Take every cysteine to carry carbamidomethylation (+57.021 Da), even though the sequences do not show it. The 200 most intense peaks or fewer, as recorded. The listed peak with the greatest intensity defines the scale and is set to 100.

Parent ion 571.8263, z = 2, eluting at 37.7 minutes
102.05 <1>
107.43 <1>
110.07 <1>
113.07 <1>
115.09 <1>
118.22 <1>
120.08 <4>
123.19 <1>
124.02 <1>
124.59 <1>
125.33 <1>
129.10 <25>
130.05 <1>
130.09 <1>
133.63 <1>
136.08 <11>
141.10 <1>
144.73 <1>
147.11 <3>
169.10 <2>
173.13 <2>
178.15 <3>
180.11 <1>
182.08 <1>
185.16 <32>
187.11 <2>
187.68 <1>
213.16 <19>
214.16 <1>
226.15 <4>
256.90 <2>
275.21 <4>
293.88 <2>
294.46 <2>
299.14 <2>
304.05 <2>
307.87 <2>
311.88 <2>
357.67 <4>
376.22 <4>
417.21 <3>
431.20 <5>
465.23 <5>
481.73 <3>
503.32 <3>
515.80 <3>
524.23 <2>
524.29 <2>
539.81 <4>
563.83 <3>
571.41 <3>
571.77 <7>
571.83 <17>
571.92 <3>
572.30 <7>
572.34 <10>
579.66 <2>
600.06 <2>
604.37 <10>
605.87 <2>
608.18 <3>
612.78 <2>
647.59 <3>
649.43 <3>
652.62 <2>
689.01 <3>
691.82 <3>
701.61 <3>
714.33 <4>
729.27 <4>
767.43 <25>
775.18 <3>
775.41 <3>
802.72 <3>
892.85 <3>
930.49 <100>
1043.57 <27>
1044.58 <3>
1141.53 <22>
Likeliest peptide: VLYYTVEKK
Match confidence: 99%
Modified residues: none
Formula: C55H87N11O15
Mass error: -0.2 ppm
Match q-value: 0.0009
Source protein: Inositol hexakisphosphate kinase 2 (IP6K2, Q9UHH9)
Precursor neutral mass: 1141.638 Da
Assigned peaks:
immonium E: 102.05
y1-H2O: 129.10
y1-NH3: 130.09
immonium Y: 136.08
y1: 147.11
a2: 185.16
b2: 213.16
b2 13C: 214.16
y2: 275.21
b3: 376.22
y4: 503.32
precursor^2: 571.83
y5: 604.37
y6: 767.43
y7: 930.49
y8: 1043.57

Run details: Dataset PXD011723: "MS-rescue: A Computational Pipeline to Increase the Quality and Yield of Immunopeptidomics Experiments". organism=Homo sapiens. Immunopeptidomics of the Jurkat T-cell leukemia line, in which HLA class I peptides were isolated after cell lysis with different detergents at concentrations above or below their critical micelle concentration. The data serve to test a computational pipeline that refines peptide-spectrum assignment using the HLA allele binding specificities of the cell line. Proteolytic digestion was not part of the sample preparation. Source instrument: Orbitrap Fusion Lumos.